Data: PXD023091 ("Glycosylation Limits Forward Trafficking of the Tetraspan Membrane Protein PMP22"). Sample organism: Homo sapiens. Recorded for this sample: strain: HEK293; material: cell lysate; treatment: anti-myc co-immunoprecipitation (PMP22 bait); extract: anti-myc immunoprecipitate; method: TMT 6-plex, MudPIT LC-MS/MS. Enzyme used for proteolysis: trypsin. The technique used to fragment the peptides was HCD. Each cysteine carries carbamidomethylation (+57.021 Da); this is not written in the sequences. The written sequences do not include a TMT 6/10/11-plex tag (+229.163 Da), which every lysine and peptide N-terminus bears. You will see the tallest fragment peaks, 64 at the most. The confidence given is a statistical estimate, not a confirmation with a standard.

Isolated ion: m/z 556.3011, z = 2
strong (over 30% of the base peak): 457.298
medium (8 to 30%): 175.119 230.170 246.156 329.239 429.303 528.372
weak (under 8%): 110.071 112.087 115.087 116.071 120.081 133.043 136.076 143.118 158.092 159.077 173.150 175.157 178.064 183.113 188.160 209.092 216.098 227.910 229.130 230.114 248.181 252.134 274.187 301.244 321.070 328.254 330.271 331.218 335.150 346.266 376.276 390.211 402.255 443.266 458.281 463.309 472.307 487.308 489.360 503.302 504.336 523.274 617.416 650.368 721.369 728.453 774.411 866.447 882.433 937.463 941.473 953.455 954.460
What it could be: {"TATFTDAR": "high, 90%"}
Mods: only the fixed ones; Theoretical neutral mass: 1110.5872 Da; Matched intensity: 22%; Bond coverage: 6 of 7; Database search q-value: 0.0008; From protein: ATP-binding cassette sub-family C member 4 (ABCC4, O15439); Protein positions: 265-272; Taxon: Homo sapiens; Order taken from the database: T5-D6
Assignments:
| m/z | ion |
|---|---|
| 112.087 | imm R-NH3 |
| 120.081 | imm F |
| 158.092 | y(1)-NH3 |
| 175.119 | y(1) |
| 229.130 | y(2)-NH3 |
| 230.170 | intact tag |
| 246.156 | y(2) |
| 331.218 | b(1) |
| 402.255 | b(2) |
| 503.302 | b(3) |
| 650.368 | b(4) |
| 866.447 | b(6) |